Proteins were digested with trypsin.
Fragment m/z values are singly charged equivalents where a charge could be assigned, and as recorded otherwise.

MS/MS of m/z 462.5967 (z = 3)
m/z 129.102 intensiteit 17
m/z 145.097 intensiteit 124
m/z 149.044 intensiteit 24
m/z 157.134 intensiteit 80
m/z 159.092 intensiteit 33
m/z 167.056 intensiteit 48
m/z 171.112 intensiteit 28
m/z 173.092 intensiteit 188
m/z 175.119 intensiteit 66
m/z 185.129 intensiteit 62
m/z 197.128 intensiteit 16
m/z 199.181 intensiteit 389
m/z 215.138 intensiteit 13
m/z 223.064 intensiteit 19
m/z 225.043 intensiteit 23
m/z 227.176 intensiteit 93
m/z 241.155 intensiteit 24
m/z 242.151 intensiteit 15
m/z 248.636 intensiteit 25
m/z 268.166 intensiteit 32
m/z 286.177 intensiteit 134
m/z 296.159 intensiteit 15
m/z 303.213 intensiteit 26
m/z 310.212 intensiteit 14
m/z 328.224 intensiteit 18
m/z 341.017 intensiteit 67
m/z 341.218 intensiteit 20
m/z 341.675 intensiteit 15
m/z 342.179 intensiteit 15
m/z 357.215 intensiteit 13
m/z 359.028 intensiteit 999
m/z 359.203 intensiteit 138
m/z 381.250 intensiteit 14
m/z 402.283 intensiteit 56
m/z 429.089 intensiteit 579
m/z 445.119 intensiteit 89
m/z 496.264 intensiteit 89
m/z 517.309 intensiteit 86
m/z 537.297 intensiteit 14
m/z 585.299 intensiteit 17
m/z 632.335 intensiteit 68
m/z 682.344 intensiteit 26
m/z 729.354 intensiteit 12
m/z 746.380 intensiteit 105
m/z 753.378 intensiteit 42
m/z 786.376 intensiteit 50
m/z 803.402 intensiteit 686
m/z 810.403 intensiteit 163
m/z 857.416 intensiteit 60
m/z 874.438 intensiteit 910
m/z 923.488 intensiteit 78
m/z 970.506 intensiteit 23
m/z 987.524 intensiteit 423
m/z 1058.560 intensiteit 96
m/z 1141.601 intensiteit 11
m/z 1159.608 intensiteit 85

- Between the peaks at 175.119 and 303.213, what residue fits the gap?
  The gap comes to 128.094. The residue that fits is lysine (K), residue mass 128.095.

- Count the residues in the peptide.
  Its length is 13 residues.

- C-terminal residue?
  Arginine [R].

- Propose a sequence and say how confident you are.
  {"LITALAGNDDVKR": "almost certain, 99%"}

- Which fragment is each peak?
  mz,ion
145.10,int TA-CO
157.13,int AL-CO
173.09,int TA
175.12,y1
185.13,int AL
197.13,int IT-H2O
199.18,a2
215.14,int IT
227.18,b2
242.15,int LAG
268.17,int ITA-H2O
286.18,int ITA
303.21,y2
310.21,b3-H2O
328.22,b3
357.22,int TALA
381.25,b4-H2O
402.28,y3
517.31,y4
632.34,y5
729.35,y6-NH3
746.38,y6
786.38,y7-NH3
803.40,y7
857.42,y8-NH3
874.44,y8
987.52,y9
1058.56,y10
1141.60,y11-H2O
1159.61,y11

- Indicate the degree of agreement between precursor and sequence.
  Compared with the calculated m/z (462.5964), the error amounts to +0.6 ppm.